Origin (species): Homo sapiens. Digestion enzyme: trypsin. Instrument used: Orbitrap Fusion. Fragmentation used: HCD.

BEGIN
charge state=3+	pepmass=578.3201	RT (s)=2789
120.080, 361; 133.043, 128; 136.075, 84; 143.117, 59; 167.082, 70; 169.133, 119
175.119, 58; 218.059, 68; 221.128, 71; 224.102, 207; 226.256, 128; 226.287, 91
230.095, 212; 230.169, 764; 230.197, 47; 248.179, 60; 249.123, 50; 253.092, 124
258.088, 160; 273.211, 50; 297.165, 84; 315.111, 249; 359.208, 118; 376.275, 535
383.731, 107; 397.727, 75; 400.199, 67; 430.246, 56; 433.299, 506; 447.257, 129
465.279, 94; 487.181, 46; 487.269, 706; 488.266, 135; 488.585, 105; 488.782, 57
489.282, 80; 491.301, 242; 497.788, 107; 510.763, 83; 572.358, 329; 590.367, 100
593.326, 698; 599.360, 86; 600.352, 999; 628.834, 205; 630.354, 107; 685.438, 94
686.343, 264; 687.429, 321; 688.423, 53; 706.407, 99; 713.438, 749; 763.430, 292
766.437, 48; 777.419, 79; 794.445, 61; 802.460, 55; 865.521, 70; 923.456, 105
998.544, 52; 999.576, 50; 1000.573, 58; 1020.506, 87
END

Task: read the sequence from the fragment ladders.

The precursor ion at m/z 578.3201 carries charge 3+, so its neutral mass is 1731.938 Da.

y ions, from the C-terminus, starting at water plus a proton (19.018):
y1 376.275: +357.257 = K(+229.16)
y2 433.299: +57.024 = G
y3 593.326: +160.027 = C(+57.02)
y4 706.407: +113.081 = L/I
y5 763.430: +57.023 = G
y6 923.456: +160.026 = C(+57.02)
y7 1020.506: +97.050 = P
Step from the last y ion to MH+: 712.44 = an unread stretch

b series from the N-terminal end, starting value H+ (1.007):
b1 359.208: +358.201 = E with the terminal +229.16
b2 430.246: +71.038 = A
b3 487.269: +57.023 = G
b4 600.352: +113.083 = L/I
b5 713.438: +113.086 = L/I

matched_peptide = [+229.1629]-EAGILPC[+57.0215]GLC[+57.0215]GK[+229.1629]; calculated_mass = 1731.942 Da. The masses do not tell L from I, so that choice is not read from the ladders.

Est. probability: 99%
Peaks accounted for:
133.043 → immonium C(cam)
218.059 → int(C[+57.0215]G)
230.095 → int(PC[+57.0215]-28)
230.169 → whole tag
258.088 → int(PC[+57.0215])
297.165 → y3^2
315.111 → int(PC[+57.0215]G)
359.208 → b1
376.275 → y1
430.246 → b2
433.299 → y2
487.269 → b3
510.763 → y7^2
572.358 → a4
593.326 → y3
600.352 → b4
685.438 → a5
706.407 → y4
713.438 → b5
763.430 → y5
923.456 → y6
1020.506 → y7